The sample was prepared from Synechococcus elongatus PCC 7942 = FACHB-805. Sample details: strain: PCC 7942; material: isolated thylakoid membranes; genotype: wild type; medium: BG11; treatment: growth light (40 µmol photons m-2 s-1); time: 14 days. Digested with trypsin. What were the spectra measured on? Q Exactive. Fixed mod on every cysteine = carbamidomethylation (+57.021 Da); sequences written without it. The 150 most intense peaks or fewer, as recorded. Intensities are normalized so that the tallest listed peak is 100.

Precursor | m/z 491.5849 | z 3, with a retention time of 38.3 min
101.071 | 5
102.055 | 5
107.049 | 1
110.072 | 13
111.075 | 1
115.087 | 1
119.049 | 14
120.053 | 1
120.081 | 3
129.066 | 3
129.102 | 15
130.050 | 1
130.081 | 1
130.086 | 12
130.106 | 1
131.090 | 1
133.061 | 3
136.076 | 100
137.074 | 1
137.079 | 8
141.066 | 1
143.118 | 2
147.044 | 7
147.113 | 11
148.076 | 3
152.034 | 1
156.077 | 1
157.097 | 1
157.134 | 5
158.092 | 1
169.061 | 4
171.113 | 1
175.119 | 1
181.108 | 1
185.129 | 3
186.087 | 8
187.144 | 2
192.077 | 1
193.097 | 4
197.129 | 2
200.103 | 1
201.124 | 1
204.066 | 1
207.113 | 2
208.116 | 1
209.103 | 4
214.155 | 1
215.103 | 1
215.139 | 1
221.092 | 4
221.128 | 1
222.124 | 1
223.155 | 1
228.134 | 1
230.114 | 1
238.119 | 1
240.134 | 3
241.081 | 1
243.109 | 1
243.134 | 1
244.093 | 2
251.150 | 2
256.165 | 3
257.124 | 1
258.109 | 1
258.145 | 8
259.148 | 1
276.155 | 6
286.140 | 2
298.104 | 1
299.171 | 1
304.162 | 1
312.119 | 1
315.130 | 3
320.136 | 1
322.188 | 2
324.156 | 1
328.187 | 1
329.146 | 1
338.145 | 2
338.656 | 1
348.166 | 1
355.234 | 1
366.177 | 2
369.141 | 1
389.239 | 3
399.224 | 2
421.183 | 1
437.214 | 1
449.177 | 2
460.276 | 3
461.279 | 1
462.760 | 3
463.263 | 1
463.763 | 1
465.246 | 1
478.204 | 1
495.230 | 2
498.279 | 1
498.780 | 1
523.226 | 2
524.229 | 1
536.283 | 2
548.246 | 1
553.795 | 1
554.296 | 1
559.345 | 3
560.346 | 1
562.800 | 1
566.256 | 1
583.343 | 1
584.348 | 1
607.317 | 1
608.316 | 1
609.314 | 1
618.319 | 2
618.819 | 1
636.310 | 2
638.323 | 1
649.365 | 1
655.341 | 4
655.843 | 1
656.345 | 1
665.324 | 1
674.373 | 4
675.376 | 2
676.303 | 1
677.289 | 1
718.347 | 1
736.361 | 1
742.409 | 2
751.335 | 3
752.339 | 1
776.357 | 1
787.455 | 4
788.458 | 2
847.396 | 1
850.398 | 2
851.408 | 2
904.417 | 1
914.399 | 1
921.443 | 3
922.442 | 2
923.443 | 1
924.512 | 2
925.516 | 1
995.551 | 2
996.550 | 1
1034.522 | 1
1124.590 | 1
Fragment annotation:
- immonium Q, 101.071
- immonium E, 102.055
- immonium H, 110.072
- immonium H isotope, 111.075
- y1-H2O, 129.102
- y1-NH3, 130.086
- y1-NH3 isotope, 131.090
- immonium Y, 136.076
- immonium Y isotope, 137.079
- internal-VA-CO, 143.118
- y1, 147.113
- internal-AL-CO, 157.134
- internal-GQ-CO, 158.092
- internal-VA, 171.113
- internal-AH-CO, 181.108
- internal-AL, 185.129
- internal-GQ, 186.087
- a2, 193.097
- internal-AH, 209.103
- internal-DV, 215.103
- internal-LE-CO, 215.139
- b2, 221.092
- internal-HL-CO, 223.155
- internal-QE-CO, 230.114
- internal-LE, 243.134
- internal-HL, 251.150
- internal-QE, 258.109
- y2-H2O, 258.145
- y2-H2O isotope, 259.148
- y2, 276.155
- internal-DVA, 286.140
- internal-GQE, 315.130
- internal-EAH-H2O, 320.136
- internal-AHL, 322.188
- internal-LDV, 328.187
- internal-QEA, 329.146
- internal-EAH, 338.145
- internal-HLD, 366.177
- y3, 389.239
- internal-LDVA, 399.224
- internal-AHLD, 437.214
- y4, 460.276
- y4 isotope, 461.279
- y8^2, 462.760
- y8^2 isotope, 463.263
- y8^2 2nd isotope, 463.763
- internal-HLDV, 465.246
- y9^2, 498.279
- y9^2 isotope, 498.780
- y10-H2O^2, 553.795
- y10-H2O^2 isotope, 554.296
- y5, 559.345
- y5 isotope, 560.346
- y10^2, 562.800
- y11-NH3^2, 618.319
- y11-NH3^2 isotope, 618.819
- y12^2, 655.341
- y12^2 isotope, 655.843
- y12^2 2nd isotope, 656.345
- y6, 674.373
- y6 isotope, 675.376
- y7, 787.455
- y7 isotope, 788.458
- b8, 914.399
- y8, 924.512
- y8 isotope, 925.516
- y9, 995.551
- y9 isotope, 996.550
- y10, 1124.590
ID: YGQEAHLDVALEK, near certain, 99%
PTMs: none
Formula: C65H101N17O22
Precursor mass error: +1.5 ppm
Matched intensity: 70%
Backbone bonds with an ion: 12 of 12
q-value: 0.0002
Species: Synechococcus elongatus